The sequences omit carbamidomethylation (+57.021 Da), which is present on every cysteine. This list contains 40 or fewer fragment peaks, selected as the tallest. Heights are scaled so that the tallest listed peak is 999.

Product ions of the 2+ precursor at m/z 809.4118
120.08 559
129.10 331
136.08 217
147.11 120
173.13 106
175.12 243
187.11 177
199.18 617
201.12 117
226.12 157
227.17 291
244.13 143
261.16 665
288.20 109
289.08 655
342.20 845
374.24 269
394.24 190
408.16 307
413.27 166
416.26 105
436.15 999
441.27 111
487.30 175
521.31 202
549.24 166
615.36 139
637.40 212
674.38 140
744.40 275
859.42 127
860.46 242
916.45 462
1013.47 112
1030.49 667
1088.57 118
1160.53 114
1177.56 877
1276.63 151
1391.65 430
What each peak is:
175.12  y1+
288.20  y2+
416.26  y3+
487.30  y4+
615.36  y5+
744.40  y6+
859.42  y7+
916.45  y8+
1030.49  y9+
1177.56  y10+
1276.63  y11+
1391.65  y12+
227.17  b2+
342.20  b3+
441.27  b4+
1013.47  y9-NH3+
1160.53  y10-NH3+
199.18  a2+
413.27  a4+
120.08  F immonium
Proposed sequence: IIDVFNGDEQAQIR - confident, 99%
Theoretical neutral mass: 1616.8158 Da
Error: -4.2 ppm
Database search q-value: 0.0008
Measured neutral mass: 1616.809 Da

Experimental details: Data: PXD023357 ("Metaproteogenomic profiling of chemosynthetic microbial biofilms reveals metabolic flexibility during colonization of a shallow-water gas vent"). Recorded for this sample: organism: microbial mat metagenome (Epsilon- and Gammaproteobacteria); material: filamentous microbial biofilm; setting: shallow-water marine gas vent, about 3 m depth; extract: total protein, Laemmli buffer and urea, in-gel trypsin digest; method: label-free nanoLC-MS/MS, C18, Q Exactive HF, data-dependent acquisition. Digestion was done with trypsin.